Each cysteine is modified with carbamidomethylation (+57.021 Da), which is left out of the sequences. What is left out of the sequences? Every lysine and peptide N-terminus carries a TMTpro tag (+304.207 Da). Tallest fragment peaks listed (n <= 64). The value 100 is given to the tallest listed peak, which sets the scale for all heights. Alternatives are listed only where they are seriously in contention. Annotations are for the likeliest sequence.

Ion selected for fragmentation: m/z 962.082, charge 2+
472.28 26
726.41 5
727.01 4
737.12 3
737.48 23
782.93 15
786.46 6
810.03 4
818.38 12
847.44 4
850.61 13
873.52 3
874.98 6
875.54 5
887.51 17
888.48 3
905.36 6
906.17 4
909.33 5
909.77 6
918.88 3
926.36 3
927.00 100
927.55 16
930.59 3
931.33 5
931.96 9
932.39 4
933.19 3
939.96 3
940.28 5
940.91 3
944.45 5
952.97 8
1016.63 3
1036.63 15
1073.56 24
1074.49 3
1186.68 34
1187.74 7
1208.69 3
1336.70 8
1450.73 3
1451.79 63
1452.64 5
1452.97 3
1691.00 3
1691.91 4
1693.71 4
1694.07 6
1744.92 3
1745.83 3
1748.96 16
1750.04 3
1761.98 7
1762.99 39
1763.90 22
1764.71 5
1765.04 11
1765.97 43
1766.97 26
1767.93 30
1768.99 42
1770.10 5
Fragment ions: 472.28 y4; 726.41 b8++; 737.48 b1; 782.93 b9++; 786.46 y7; 818.38 b10++; 850.61 b2; 887.51 y8; 888.48 y8 isotope; 952.97 precursor-H2O++; 1016.63 y9; 1036.63 b4; 1073.56 y10; 1074.49 y10 isotope; 1186.68 y11; 1187.74 y11 isotope; 1208.69 b6; 1336.70 b7; 1451.79 b8; 1452.64 b8 isotope; 1748.96 b11; 1750.04 b11 isotope
Leading candidate: KLGETAQDLALR
Probability correct: 0.99
Other contenders: none
Cleavages seen: 11 of 11 | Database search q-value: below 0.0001 | Taxon: Streptomyces formicae

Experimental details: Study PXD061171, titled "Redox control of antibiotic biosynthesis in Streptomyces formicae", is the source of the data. The analysed material came from Streptomyces formicae. Sample details: material: whole-cell biomass; medium: SFM agar; time: 5 days growth. Protease used: trypsin. For these measurements the instrument was Orbitrap Eclipse and fragmentation was done by CID. The fragment scans are low resolution (about ±0.5 m/z).